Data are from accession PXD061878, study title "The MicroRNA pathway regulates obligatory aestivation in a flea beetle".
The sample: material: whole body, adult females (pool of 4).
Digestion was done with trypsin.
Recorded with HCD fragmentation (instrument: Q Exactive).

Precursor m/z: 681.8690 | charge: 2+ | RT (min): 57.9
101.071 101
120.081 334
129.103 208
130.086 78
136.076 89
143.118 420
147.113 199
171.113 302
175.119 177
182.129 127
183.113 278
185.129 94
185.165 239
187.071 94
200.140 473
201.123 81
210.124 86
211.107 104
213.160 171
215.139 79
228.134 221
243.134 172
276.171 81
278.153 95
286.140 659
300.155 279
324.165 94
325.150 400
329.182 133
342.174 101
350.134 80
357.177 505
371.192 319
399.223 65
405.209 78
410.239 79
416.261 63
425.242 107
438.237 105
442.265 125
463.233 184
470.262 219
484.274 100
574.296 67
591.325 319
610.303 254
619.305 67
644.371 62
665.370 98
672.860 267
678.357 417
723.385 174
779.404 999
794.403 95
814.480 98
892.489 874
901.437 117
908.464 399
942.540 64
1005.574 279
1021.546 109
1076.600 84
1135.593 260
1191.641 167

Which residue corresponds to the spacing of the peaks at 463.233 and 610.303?
The gap equals 147.070 and corresponds to phenylalanine (F), which has a residue mass of 147.068.

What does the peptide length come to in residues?
A total of 12 residues.

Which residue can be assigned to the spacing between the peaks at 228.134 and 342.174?
That is a gap of 114.040, so it matches asparagine (N) (residue mass 114.043).

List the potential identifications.
QVNLGQIFGQMK
Confidence in the match: fairly confident
Other candidates: -

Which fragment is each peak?
a1 101.071 | immonium F 120.081 | y1-H2O 129.103 | y1-NH3 130.086 | y1 147.113 | a2 200.140 | b2-H2O 210.124 | b2-NH3 211.107 | b2 228.134 | y2 278.153 | b3-H2O 324.165 | b3-NH3 325.150 | b3 342.174 | b4-NH3 438.237 | y4 463.233 | y5 610.303 | parent-H2O++ 672.860 | y6 723.385 | y8 908.464 | y9 1021.546 | y10 1135.593

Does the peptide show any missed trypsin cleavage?
No.

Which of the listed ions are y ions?
y1, y2, y4, y5, y6, y8, y9 and y10.